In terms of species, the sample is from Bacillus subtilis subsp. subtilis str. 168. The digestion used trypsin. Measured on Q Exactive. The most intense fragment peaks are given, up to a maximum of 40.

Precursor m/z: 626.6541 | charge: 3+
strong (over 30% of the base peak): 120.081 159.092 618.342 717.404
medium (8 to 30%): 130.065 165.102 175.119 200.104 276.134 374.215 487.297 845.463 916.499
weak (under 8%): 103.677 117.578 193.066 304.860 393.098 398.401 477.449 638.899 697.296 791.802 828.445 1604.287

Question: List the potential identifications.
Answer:
#1 FQTVGGWWAQVMLAQR - confident

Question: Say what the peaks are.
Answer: immonium F at 120.081 | immonium W at 159.092 | y1 at 175.119 | AQ internal at 200.104 | b2 at 276.134 | y3 at 374.215 | y4 at 487.297 | y5 at 618.342 | y6 at 717.404 | y7-NH3 at 828.445 | y7 at 845.463 | y8 at 916.499

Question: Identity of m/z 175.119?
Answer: m/z 175.119 represents y1, namely the last residue (R), charge 1+.

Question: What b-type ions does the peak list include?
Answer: b2.